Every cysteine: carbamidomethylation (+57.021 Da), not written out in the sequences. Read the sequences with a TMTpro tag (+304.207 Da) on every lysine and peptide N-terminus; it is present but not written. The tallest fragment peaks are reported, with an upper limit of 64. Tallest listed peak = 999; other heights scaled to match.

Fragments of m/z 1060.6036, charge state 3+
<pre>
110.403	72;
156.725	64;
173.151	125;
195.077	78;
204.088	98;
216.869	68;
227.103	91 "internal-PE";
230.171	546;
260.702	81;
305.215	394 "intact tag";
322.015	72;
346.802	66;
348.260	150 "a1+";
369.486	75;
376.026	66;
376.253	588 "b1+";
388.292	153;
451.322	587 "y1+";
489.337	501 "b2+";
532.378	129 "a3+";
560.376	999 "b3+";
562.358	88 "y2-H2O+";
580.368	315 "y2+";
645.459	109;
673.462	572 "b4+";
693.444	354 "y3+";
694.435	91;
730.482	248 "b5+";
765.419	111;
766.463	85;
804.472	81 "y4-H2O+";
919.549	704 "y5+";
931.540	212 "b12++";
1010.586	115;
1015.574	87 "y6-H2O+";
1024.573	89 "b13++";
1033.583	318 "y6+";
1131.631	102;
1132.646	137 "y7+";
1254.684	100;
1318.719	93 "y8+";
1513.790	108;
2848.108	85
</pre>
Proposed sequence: ALAIGPQESKEEWVNPELEK
Certainty: 99%
Modifications: only the fixed ones | Formula: C125[13C]21H234N28[15N]6O43 | Theoretical neutral mass: 3178.7696 Da | Bond coverage: 12 of 19 | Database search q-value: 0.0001 | Protein: Rab11 family-interacting protein 5 (Rab11fip5, Q6ZQ33) | Measured neutral mass: 3178.789 Da | Order not fixed by the main ion series: P6-E12, P16-E17

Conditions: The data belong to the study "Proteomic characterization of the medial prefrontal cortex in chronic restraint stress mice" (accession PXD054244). Species of origin: Mus musculus. Sample conditions: material: medial prefrontal cortex. The proteins had been digested by trypsin. Instrument for these spectra: Orbitrap Fusion Lumos.